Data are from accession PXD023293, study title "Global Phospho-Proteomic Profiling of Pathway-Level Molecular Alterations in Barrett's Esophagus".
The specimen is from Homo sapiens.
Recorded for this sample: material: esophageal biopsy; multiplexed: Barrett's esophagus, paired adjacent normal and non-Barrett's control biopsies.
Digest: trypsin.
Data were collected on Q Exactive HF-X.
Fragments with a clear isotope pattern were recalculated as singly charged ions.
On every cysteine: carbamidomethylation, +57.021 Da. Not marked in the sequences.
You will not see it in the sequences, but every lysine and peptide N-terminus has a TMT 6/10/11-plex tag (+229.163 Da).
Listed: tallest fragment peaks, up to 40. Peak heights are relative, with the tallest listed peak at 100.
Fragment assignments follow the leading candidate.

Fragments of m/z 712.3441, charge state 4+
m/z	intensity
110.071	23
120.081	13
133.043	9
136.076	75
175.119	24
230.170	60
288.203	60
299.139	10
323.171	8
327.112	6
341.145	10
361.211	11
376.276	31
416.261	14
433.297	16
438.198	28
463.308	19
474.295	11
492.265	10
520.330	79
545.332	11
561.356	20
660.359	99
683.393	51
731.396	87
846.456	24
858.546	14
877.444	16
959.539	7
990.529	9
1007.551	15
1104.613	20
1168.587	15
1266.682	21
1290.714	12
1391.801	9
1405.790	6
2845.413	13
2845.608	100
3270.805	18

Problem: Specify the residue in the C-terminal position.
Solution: The residue is lysine (K).

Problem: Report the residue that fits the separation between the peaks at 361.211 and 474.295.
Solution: gap=113.084; residue=leucine or isoleucine (L/I); residue mass=113.084

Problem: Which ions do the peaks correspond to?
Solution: 376.276 -> y1 +K | 463.308 -> y2 +S | 520.330 -> y3 +G | 683.393 -> y4 +Y | 846.456 -> y5 +Y | 959.539 -> y6 +L | 361.211 -> b1 +M | 474.295 -> b2 +L | 545.332 -> b3 +A | 660.359 -> b4 +D | 731.396 -> b5 +A | 1168.587 -> b9 | 323.171 -> internal-PPQ | 341.145 -> internal-PQD | 438.198 -> internal-PPQD | 133.043 -> immonium C(cam) | 136.076 -> immonium Y | 230.170 -> whole tag

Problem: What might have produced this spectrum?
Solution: MLADAPPQDPSCCSGALYYGSK
Certainty: 99%
Competing matches: none close

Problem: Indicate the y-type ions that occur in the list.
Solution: y1, y2, y3, y4, y5 and y6.

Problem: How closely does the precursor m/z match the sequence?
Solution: Error -0.6 ppm vs. calculated m/z 712.3445.

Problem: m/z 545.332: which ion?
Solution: That peak, m/z 545.332, is b3: the first 3 residues (MLA), charge 1+.